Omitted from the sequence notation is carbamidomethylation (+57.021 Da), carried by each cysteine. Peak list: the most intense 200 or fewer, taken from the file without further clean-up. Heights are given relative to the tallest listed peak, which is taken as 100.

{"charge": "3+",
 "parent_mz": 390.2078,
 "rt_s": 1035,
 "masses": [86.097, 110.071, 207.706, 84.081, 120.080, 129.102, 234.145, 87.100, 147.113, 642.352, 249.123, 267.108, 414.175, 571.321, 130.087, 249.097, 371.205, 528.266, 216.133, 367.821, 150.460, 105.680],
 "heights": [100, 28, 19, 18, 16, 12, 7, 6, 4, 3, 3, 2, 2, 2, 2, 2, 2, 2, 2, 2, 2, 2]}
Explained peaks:
147.113  y1 +K
234.145  y2 +S
371.205  y3 +H
571.321  y5 +SI
642.352  y6 +A
528.266  y9(2+) +FEH
129.102  y1-18
130.087  y1-17
216.133  y2-18
249.097  internal EH-18
267.108  internal EH
414.175  internal FEH
84.081  immonium K-17
86.097  immonium L/I
110.071  immonium H
120.080  immonium F
87.100  immonium L/I+i
Rank 1: IFEHASIHSK
Match confidence: confident
Mods: none | Calculated monoisotopic mass: 1167.6037 Da | Explained intensity: 89% | Bonds covered: 6 of 9

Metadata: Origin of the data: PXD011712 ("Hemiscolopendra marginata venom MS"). The biological source of the sample is Hemiscolopendra marginata. Conditions of this sample: material: whole venom; treatment: spiked with E. coli protein standards. Enzyme used for proteolysis: trypsin. The data come from Q Exactive.